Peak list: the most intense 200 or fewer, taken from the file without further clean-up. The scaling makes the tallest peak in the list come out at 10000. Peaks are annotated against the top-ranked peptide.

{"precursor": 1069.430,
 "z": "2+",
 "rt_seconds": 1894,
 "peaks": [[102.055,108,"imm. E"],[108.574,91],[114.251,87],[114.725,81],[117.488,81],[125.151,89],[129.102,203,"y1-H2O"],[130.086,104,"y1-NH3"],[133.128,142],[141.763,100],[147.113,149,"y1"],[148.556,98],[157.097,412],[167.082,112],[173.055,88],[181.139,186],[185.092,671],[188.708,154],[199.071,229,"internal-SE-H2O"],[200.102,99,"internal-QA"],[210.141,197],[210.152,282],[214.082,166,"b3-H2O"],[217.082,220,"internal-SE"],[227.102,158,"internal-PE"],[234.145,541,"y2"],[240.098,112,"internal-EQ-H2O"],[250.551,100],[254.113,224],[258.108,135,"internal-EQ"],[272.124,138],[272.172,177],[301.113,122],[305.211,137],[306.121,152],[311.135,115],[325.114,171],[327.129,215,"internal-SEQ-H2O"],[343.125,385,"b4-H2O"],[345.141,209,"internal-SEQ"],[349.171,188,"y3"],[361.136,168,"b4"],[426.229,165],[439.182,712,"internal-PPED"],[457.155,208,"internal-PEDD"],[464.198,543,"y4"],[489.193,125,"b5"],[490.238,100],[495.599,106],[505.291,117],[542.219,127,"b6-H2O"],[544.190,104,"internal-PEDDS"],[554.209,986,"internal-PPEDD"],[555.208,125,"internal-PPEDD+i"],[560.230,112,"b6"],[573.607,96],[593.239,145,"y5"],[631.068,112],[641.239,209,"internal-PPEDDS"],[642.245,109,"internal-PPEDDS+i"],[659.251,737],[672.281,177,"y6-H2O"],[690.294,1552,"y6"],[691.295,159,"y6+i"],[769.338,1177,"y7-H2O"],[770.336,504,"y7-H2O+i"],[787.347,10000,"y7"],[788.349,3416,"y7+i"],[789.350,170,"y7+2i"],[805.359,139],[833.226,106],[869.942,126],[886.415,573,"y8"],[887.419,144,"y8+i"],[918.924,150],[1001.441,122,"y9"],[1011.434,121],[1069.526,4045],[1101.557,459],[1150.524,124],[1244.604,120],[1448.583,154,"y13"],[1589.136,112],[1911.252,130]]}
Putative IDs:
1) GSSEQAESDNMDVPPEDDSK isolated at M+1, probability 90%
Formula: C83H129N23O41S | Calculated monoisotopic mass: 2135.8437 Da | From protein: Interleukin enhancer-binding factor 3 (ILF3, Q12906) | Location: 55-74 | Order taken from the database: G1-E4, S8-M11

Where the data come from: The sample is from Homo sapiens. Conditions of this sample: material: T lymphocyte nuclei; extract: TiO2 phosphopeptide enrichment; silac mix: resting vs IL-2 stimulated 5 min. Digestion of the proteins employed trypsin. Fragmentation was done with HCD.